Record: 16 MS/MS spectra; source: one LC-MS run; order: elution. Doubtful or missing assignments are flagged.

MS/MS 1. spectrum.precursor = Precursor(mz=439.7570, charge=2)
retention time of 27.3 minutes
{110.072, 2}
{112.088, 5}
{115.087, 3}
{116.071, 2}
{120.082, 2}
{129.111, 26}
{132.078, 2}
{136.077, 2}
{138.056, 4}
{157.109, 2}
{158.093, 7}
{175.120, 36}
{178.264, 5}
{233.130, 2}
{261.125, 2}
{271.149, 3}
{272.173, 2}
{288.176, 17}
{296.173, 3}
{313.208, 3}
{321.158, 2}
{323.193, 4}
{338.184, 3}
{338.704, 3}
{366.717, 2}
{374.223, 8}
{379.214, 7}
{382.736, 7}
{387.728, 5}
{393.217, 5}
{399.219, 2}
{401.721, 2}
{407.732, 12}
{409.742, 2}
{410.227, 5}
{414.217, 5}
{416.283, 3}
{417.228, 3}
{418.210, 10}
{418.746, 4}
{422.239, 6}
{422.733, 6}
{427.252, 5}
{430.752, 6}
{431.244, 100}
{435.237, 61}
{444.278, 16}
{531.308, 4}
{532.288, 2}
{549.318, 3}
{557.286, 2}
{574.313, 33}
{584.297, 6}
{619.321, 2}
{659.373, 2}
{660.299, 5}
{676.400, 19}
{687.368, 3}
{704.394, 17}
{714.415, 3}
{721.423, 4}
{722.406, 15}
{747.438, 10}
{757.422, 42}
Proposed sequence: unidentified

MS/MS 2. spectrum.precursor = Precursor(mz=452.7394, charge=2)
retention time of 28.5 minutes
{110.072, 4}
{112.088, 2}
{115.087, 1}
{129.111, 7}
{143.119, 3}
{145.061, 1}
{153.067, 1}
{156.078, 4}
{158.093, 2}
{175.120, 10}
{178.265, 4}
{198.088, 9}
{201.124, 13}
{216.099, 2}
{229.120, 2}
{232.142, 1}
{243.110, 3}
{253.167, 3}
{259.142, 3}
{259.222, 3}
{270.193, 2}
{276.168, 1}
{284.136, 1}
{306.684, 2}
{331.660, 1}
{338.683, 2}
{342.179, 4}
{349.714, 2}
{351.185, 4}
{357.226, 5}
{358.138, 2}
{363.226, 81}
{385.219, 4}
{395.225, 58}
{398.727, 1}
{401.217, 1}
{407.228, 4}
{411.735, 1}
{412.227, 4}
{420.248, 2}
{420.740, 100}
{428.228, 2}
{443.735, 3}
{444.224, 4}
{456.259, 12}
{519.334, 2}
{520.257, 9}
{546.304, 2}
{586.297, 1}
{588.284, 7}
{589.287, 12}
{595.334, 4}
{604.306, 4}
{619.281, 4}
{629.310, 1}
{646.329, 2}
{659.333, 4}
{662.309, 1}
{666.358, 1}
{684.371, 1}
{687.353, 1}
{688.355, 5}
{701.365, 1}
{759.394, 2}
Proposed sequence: DIRPM[Oxidation]TR
Estimated probability: 80%
Fragment matches:
112.088  Imm-R-17
158.093  y1-17
175.120  y1
201.124  a2
229.120  b2
259.142  y2-17
276.168  y2
306.684  y5-64^2
338.683  y5^2
357.226  a3
363.226  y6-64^2
385.219  b3
395.225  y6^2
420.740  parent-64^2
443.735  parent-18^2
444.224  parent-17^2
456.259  y4-64
520.257  y4
629.310  b5
659.333  y5-17
666.358  b6-64

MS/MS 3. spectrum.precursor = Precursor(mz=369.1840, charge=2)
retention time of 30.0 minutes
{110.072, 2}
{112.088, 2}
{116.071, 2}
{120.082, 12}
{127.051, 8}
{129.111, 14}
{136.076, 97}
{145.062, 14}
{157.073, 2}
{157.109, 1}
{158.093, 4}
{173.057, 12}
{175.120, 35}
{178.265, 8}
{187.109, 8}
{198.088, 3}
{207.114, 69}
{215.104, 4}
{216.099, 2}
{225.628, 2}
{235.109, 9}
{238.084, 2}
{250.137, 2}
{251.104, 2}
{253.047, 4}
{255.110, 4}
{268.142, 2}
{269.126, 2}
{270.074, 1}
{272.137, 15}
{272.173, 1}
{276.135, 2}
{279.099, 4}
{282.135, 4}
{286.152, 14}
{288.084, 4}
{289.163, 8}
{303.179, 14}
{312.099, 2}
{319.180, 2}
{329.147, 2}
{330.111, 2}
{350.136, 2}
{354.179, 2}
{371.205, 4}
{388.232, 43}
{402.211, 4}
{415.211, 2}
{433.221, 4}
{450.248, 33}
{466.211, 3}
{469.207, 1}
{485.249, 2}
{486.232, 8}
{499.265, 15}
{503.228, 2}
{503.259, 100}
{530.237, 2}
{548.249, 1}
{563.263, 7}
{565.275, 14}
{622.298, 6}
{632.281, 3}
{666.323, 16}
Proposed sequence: unidentified

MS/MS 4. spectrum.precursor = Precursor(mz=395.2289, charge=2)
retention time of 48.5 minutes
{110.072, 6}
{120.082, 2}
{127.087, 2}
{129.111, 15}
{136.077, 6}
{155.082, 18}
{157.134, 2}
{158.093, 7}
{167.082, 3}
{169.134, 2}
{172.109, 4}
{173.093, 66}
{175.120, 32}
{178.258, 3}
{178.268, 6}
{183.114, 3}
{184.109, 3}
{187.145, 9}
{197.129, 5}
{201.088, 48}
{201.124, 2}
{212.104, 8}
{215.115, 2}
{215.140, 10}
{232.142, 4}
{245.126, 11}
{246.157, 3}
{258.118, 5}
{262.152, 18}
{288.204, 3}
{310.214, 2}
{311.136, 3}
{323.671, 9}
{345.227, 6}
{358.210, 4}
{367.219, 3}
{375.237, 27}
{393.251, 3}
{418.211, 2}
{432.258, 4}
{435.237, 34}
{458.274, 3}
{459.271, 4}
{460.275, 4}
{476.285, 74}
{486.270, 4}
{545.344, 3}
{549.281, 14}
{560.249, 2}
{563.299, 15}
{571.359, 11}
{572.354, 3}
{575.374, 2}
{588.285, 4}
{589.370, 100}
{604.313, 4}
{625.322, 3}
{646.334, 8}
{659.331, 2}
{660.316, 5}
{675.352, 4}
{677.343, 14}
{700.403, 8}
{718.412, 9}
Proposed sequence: AELTISR
Estimated probability: 99%
PTMs: none; Calculated mass: 788.4392 Da; Stretches of unproven order: none
Fragment matches:
158.093  y1-17
173.093  a2
175.120  y1
183.114  int. IS-18
187.145  int. LT-28
197.129  int. LT-18
201.088  b2
201.124  int. IS
215.140  int. LT
245.126  y2-17
262.152  y2
358.210  y3-17
375.237  y3
458.274  y4-18
476.285  y4
571.359  y5-18
589.370  y5
700.403  y6-18
718.412  y6

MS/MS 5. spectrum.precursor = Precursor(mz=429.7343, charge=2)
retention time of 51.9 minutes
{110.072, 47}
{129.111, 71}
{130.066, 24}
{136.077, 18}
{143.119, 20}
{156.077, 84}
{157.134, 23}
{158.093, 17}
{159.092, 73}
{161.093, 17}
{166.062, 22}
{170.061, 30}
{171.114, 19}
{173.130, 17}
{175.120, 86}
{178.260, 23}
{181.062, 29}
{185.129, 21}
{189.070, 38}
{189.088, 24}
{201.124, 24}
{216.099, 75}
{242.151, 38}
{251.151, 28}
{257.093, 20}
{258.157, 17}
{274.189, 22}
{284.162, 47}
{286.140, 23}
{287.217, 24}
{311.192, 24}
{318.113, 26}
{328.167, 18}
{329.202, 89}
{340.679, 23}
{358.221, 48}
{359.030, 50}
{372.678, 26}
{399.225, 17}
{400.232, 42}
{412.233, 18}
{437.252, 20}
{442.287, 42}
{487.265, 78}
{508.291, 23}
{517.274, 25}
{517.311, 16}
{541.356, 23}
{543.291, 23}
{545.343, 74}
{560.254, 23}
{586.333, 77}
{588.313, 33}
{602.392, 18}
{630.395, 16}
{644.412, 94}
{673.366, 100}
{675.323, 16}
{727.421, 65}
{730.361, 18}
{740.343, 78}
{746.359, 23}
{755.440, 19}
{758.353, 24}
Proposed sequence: MGEPRLR
Estimated probability: 65%
Fragment matches:
158.093  y1-17
175.120  y1
189.070  b2
286.140  b5^2
318.113  b3
541.356  y4
727.421  y6

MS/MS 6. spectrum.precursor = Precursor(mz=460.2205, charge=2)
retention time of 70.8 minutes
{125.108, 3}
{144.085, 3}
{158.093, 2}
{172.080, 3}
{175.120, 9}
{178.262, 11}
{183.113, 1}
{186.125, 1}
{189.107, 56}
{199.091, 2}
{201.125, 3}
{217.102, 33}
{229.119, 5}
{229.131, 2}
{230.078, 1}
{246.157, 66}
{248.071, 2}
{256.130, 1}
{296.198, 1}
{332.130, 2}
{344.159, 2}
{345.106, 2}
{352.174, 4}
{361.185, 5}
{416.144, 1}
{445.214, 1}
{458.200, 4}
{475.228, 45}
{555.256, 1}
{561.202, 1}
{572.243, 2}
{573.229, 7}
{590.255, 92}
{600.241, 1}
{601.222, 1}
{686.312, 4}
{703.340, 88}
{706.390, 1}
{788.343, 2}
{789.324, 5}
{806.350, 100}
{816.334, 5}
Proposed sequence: no confident match

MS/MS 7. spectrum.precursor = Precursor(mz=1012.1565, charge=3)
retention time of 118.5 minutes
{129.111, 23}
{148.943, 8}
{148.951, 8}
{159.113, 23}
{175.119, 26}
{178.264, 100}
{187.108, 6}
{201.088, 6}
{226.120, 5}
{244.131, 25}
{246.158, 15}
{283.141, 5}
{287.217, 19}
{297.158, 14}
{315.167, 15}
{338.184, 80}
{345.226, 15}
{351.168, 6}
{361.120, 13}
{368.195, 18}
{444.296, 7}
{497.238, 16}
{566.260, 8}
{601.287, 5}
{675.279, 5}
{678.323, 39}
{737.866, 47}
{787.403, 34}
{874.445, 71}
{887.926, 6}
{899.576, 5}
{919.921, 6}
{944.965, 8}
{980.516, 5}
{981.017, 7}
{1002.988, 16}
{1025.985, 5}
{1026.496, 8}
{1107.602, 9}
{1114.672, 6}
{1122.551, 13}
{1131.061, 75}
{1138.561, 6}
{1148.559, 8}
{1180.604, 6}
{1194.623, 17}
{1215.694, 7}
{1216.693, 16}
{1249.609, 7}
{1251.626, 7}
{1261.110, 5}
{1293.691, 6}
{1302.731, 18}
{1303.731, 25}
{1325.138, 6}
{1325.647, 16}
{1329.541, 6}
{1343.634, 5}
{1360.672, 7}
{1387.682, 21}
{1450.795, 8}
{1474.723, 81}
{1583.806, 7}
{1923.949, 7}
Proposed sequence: SVGAAEC[Carbamidomethyl]VPIYNALDPQTHHPVPQDYR
Estimated probability: 99%
PTMs: carbamidomethylation on C7; Calculated mass: 3033.4403 Da; Stretches of unproven order: S1-V2, E6-C7, P9-I10, Y11-D15, P16-Q17, P21-V22, P23-D25
Fragment matches:
159.113  a2
175.119  y1
187.108  b2
201.088  int. AE
226.120  b3-18
244.131  b3
297.158  b4-18
315.167  b4
338.184  y2
361.120  int. AEC[Carbamidomethyl]
368.195  b5-18
497.238  b6-18
601.287  int. PQTHH
675.279  b7
678.323  y5
737.866  y12^2
874.445  y7
1025.985  y17^2
1026.496  y17^2 M+1
1122.551  y19-17^2
1131.061  y19^2
1148.559  y9
1180.604  y20^2
1249.609  y10
1325.138  y22^2
1325.647  y22^2 M+1
1474.723  y12

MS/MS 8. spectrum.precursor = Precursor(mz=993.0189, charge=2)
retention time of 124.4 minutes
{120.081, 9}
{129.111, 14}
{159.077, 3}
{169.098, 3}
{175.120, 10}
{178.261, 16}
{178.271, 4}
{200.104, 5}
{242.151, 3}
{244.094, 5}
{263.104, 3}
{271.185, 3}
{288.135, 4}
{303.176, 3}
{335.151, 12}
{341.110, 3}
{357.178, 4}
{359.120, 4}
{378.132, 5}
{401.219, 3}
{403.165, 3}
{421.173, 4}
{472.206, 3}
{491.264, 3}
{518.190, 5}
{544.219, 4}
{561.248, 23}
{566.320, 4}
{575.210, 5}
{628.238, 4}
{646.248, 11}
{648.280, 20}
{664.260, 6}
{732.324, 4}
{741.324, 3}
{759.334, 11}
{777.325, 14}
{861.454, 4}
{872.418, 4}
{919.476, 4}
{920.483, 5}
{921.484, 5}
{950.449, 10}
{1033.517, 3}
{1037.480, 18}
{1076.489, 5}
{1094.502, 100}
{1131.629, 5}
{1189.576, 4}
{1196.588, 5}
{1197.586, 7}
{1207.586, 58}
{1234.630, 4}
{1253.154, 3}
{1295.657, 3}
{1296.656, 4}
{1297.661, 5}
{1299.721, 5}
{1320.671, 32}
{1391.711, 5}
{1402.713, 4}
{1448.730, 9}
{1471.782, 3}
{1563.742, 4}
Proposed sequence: unknown

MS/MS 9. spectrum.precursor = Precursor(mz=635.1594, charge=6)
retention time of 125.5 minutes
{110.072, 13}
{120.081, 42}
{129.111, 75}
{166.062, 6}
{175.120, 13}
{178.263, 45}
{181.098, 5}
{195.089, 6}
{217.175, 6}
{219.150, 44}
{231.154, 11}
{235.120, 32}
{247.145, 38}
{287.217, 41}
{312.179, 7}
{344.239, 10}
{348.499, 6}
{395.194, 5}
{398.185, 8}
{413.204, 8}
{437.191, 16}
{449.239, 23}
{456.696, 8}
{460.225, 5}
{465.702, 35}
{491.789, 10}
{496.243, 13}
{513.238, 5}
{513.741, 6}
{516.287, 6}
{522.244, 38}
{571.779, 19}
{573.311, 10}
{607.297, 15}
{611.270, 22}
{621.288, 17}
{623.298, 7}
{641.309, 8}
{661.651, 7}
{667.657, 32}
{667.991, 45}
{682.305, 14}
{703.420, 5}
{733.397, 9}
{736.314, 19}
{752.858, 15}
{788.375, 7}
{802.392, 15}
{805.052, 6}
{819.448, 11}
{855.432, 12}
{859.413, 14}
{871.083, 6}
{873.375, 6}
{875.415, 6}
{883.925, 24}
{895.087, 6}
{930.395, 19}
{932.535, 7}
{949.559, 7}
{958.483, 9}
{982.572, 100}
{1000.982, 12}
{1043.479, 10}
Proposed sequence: not identified

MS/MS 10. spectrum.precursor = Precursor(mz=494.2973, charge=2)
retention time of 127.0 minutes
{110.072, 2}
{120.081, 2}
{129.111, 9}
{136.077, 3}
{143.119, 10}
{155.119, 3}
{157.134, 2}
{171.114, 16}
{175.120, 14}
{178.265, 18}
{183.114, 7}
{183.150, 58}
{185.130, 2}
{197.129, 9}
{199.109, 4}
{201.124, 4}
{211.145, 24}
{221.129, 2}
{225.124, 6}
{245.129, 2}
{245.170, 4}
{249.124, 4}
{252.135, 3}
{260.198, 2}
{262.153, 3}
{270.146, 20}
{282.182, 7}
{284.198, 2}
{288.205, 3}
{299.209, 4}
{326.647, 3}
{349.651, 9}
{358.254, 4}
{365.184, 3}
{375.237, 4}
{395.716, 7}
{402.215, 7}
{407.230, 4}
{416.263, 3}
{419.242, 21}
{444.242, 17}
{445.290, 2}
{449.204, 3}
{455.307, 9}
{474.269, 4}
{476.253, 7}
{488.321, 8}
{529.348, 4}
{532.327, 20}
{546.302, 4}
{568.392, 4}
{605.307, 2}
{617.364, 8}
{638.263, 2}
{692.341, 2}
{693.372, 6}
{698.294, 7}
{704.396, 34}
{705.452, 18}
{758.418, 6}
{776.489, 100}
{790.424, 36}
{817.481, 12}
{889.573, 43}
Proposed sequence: [Acetyl]-KLELSLSR
Estimated probability: 45%
Other candidates: K[Acetyl]LELSLSR (5%)
Same sequence; the site is what is uncertain.
Fragment matches (best match):
143.119  a1
171.114  b1
175.120  y1
262.153  y2
284.198  b2
375.237  y3
704.396  y6
817.481  y7

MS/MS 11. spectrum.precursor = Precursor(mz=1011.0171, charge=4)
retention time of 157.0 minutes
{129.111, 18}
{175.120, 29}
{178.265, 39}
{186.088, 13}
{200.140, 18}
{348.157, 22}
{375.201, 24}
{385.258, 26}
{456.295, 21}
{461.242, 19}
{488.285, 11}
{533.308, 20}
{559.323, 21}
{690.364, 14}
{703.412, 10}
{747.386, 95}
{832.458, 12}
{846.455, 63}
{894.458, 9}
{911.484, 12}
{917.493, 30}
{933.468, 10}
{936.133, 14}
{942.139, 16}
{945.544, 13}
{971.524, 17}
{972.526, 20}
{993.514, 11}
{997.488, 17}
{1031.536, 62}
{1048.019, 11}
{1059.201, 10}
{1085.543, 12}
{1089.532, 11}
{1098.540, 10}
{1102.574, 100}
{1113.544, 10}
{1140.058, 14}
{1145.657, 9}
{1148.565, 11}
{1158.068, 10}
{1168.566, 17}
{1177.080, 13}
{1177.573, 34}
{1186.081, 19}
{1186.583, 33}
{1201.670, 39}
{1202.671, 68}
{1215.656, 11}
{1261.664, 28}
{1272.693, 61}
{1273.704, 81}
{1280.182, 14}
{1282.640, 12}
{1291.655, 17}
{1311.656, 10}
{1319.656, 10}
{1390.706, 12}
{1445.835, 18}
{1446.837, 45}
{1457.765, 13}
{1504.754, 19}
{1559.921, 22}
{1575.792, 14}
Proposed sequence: unidentified

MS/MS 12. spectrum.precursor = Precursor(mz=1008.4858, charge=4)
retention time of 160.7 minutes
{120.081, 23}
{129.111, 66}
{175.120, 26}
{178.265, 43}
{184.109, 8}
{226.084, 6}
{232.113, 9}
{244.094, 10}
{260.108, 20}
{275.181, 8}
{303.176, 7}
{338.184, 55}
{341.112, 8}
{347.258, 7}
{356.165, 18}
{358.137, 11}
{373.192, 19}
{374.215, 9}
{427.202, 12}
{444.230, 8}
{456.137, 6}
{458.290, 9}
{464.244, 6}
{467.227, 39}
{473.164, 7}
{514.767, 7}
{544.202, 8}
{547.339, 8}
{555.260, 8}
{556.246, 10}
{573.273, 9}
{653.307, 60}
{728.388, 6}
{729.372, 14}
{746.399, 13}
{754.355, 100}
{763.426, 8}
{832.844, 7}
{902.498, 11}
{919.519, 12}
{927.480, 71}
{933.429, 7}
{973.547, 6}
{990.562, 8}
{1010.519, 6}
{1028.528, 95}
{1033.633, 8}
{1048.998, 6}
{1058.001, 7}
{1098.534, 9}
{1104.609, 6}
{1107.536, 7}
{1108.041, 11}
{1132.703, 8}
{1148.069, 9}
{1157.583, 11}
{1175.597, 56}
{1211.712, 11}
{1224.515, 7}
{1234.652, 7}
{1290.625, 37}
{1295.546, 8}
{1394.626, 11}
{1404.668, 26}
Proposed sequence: not identified

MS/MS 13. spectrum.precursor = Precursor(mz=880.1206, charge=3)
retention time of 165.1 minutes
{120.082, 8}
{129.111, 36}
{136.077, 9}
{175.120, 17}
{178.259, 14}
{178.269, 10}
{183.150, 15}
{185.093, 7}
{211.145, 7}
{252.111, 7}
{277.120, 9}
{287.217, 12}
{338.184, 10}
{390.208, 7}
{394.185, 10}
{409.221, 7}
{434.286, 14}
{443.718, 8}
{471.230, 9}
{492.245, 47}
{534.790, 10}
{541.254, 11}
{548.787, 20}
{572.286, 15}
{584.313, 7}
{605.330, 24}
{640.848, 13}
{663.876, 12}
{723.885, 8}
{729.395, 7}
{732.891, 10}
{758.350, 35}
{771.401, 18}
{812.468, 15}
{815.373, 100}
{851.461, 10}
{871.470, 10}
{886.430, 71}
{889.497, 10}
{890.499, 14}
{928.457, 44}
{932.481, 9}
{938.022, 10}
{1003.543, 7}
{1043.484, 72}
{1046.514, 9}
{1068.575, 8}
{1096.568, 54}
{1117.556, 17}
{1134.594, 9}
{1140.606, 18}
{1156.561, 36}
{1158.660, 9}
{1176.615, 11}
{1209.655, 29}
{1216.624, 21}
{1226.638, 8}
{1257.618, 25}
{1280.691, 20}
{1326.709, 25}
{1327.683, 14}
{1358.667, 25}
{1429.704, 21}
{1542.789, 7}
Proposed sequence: no confident match

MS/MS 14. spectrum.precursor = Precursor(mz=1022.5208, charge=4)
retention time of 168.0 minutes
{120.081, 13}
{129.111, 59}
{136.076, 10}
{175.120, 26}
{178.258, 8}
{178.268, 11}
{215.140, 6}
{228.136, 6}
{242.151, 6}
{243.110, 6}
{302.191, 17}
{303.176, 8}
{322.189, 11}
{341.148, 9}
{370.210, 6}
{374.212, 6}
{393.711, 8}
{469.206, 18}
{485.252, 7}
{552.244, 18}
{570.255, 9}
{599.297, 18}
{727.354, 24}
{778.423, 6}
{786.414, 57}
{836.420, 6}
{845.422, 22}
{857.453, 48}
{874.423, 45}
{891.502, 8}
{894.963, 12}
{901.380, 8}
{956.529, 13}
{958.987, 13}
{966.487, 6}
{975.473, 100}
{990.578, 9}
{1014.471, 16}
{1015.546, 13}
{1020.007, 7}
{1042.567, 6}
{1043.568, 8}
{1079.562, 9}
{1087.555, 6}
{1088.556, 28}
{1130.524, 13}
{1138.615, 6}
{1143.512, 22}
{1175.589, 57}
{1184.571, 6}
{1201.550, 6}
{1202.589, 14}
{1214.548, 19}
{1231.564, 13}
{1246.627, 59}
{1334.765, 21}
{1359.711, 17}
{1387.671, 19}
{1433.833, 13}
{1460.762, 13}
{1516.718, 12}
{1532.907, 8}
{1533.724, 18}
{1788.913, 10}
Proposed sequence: unknown

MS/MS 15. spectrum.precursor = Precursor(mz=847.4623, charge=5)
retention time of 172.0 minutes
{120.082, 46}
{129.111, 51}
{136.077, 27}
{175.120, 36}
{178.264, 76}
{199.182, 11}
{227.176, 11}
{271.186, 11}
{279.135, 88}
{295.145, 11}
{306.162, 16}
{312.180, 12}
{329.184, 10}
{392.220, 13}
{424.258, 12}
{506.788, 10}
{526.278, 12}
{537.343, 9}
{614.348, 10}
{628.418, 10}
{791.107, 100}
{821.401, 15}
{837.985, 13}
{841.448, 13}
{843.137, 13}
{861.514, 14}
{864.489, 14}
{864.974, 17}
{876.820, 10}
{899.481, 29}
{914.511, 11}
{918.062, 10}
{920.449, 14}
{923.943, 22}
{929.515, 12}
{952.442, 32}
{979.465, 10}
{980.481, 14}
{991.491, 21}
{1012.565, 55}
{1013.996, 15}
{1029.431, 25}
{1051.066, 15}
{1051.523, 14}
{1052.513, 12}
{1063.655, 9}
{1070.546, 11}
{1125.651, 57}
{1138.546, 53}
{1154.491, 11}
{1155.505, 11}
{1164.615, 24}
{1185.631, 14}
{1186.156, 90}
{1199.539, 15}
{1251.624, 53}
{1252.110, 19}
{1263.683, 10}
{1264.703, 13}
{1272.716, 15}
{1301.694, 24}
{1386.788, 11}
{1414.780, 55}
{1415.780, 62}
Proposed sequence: no peptide assigned

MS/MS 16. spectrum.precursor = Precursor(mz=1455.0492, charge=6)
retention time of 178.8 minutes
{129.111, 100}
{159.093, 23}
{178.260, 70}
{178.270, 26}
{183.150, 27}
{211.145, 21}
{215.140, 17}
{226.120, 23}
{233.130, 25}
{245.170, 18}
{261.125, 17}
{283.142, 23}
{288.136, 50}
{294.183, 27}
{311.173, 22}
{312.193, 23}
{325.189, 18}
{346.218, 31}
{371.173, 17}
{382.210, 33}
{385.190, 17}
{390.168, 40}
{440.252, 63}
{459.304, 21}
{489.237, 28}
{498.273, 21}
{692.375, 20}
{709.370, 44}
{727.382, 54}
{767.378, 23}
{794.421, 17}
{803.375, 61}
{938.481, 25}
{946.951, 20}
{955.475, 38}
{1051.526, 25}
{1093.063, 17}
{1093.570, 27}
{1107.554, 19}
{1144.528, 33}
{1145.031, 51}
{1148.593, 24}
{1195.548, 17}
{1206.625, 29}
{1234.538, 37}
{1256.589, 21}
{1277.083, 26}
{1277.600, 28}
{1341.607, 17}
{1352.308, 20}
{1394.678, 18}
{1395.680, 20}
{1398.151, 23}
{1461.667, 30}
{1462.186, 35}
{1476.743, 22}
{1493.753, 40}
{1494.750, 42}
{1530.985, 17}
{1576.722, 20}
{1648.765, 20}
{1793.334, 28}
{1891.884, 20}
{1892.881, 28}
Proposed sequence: no confident match

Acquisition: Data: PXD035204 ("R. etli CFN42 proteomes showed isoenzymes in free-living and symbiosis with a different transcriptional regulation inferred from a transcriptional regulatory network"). Taxon: Rhizobium etli CFN 42. Sample details: strain: CFN42; material: bacteroids from root nodules; setting: symbiosis with Phaseolus vulgaris; time: 18 days post-inoculation. Peptides were produced with trypsin as the protease. Data were collected with HCD fragmentation on LTQ.